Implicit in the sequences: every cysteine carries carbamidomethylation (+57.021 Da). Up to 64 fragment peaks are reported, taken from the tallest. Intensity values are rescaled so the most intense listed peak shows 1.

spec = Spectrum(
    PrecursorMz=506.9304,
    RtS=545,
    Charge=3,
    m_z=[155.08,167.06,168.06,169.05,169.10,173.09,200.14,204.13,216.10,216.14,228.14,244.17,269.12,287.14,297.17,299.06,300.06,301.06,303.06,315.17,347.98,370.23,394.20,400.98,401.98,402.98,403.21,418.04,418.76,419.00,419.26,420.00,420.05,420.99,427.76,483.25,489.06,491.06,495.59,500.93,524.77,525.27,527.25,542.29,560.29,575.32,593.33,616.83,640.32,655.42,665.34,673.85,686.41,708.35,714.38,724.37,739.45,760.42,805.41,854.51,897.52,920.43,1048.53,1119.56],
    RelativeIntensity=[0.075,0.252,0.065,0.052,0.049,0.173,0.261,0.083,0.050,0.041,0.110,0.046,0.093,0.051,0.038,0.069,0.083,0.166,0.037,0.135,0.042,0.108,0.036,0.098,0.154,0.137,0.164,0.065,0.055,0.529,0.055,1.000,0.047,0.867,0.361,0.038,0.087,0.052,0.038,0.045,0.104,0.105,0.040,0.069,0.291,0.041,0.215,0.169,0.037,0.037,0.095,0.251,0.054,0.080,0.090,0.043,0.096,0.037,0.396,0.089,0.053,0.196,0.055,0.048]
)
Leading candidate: ATNLAKDPDSSSKGK (0.99)
PTMs: none | Calculated monoisotopic mass: 1517.7686 Da | Explained intensity: 37% | Cleavages seen: 11 of 14 | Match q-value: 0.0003 | Protein match: Neurofilament heavy polypeptide isoform X1 (LOC104245078, A0A1U7Y487) | Position in protein: 898-912 | Observed mass: 1517.769 Da | Order taken from the database: S12-K13, G14-K15
Annotated peaks: 155.08 -> b(2)-H2O, 173.09 -> b(2), 204.13 -> y(2), 269.12 -> b(3)-H2O, 287.14 -> b(3), 297.17 -> y(6)²⁺, 315.17 -> AKD internal, 394.20 -> y(8)-H2O²⁺, 403.21 -> y(8)²⁺, 419.26 -> y(4), 483.25 -> y(14)³⁺, 500.93 -> precursor-H2O³⁺, 524.77 -> y(10)²⁺, 525.27 -> y(10)²⁺ M+1, 560.29 -> y(11)²⁺, 575.32 -> y(6)-H2O, 593.33 -> y(6), 616.83 -> y(12)²⁺, 665.34 -> y(13)-NH3²⁺, 673.85 -> y(13)²⁺, 708.35 -> y(7), 714.38 -> b(7), 724.37 -> y(14)²⁺, 805.41 -> y(8), 920.43 -> y(9), 1048.53 -> y(10), 1119.56 -> y(11)

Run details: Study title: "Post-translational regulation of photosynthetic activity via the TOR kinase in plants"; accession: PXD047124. This one is from Nicotiana benthamiana. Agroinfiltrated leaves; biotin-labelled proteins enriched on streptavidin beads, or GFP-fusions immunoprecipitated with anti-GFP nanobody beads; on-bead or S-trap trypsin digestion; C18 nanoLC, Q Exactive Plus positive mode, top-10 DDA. Sample details: material: leaf; treatment: vehicle (DMSO). enzyme=trypsin. Fragmented by HCD.